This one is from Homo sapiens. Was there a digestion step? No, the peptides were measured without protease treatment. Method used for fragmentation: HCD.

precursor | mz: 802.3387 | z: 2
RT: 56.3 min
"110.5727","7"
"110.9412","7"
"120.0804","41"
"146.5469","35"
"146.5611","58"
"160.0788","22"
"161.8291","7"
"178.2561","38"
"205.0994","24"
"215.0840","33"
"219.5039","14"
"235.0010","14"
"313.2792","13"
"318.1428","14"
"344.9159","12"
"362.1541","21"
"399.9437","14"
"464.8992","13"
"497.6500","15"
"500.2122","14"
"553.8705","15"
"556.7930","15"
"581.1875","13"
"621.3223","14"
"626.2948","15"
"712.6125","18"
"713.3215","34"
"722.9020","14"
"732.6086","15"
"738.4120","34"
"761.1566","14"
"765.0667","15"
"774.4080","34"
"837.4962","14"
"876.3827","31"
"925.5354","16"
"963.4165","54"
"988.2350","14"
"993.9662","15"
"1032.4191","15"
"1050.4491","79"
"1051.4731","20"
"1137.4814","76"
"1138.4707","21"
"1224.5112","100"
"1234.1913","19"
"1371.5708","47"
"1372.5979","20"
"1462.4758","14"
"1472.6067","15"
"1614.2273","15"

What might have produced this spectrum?
MTFSSSSYSSSGYGR - 99%

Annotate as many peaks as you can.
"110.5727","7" ?
"110.9412","7" ?
"120.0804","41" F immonium
"146.5469","35" ?
"146.5611","58" ?
"160.0788","22" ?
"161.8291","7" ?
"178.2561","38" ?
"205.0994","24" a2
"215.0840","33" b2-H2O
"219.5039","14" ?
"235.0010","14" ?
"313.2792","13" ?
"318.1428","14" ?
"344.9159","12" ?
"362.1541","21" b3-H2O
"399.9437","14" ?
"464.8992","13" ?
"497.6500","15" ?
"500.2122","14" ?
"553.8705","15" ?
"556.7930","15" ?
"581.1875","13" ?
"621.3223","14" ?
"626.2948","15" y6
"712.6125","18" ?
"713.3215","34" y7
"722.9020","14" ?
"732.6086","15" ?
"738.4120","34" ?
"761.1566","14" ?
"765.0667","15" ?
"774.4080","34" ?
"837.4962","14" ?
"876.3827","31" y8
"925.5354","16" ?
"963.4165","54" y9
"988.2350","14" ?
"993.9662","15" ?
"1032.4191","15" ?
"1050.4491","79" y10
"1051.4731","20" ?
"1137.4814","76" y11
"1138.4707","21" ?
"1224.5112","100" y12
"1234.1913","19" ?
"1371.5708","47" y13
"1372.5979","20" ?
"1462.4758","14" ?
"1472.6067","15" ?
"1614.2273","15" ?

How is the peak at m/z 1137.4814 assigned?
The peak at m/z 1137.4814 is the ion y11, which here means the last 11 residues (SSSYSSSGYGR), charge 1+.

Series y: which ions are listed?
y6, y7, y8, y9, y10, y11, y12 and y13.

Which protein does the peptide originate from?
Plectin (PLEC, Q15149), residues 4652 to 4666.

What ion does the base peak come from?
mz=1224.5112; ion=y12; description=the last 12 residues (SSSSYSSSGYGR), charge 1+